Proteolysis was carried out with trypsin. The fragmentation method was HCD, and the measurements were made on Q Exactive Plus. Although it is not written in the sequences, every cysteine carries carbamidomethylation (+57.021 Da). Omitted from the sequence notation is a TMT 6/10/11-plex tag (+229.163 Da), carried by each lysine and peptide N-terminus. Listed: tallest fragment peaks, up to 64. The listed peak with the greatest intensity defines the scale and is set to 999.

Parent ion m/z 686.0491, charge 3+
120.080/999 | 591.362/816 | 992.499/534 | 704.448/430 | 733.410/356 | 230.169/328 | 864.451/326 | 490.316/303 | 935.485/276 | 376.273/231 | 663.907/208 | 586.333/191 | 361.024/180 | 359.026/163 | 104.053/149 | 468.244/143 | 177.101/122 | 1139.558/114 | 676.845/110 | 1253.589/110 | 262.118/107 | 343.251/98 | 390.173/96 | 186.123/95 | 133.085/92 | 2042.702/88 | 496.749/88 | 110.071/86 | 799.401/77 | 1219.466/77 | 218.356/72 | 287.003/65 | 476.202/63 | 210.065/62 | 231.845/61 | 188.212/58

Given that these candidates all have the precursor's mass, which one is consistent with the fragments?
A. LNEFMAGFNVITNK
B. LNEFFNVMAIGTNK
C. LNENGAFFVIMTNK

A (LNEFMAGFNVITNK). Matches among the b and y ions: 11 for A, 6 for B and 5 for C.

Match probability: 0.99
Annotation:
mz,ion
104.053,immonium M
120.080,immonium F
230.169,cleaved tag
262.118,internal-FN
343.251,b1
376.273,y1
390.173,internal-AGFN
490.316,y2
586.333,b3
591.362,y3
704.448,y4
733.410,b4
864.451,b5
935.485,b6
992.499,b7
1139.558,b8
1253.589,b9